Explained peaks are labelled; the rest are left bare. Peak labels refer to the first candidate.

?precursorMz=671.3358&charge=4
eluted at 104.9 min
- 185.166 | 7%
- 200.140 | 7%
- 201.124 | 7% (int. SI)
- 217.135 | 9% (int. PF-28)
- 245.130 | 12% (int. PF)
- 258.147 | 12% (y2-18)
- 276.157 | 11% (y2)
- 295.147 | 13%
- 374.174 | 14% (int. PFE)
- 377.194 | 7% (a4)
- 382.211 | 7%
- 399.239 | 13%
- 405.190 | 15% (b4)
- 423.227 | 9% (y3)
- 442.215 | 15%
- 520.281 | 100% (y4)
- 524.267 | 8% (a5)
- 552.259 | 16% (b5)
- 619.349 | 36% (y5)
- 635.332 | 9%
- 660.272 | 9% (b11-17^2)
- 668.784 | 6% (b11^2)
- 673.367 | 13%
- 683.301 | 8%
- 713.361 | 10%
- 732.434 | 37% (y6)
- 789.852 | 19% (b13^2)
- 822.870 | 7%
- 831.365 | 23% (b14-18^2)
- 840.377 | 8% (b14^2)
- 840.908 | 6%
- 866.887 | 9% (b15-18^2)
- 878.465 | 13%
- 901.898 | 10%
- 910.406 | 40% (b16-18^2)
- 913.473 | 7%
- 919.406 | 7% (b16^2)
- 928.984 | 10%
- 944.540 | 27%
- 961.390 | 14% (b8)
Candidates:
* IN[-17.0265]GHFM[+15.9949]FDHHTIETASILVPFEK (low, 50%)
* IN[-17.0265]GHFMFDH[+15.9949]HTIETASILVPFEK (very low, 10%)
* IN[-17.0265]GHFMFDHH[+15.9949]TIETASILVPFEK (very low, 10%)
Localization is not certain.
Precursor neutral mass: 2681.314 Da

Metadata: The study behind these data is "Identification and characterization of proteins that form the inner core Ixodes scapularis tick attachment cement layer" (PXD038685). Species in the dataset: Ixodes scapularis and Oryctolagus cuniculus. Recorded for this sample: extract: urea protein extract, trypsin digest. The sample was digested using trypsin. Recorded on Q Exactive HF.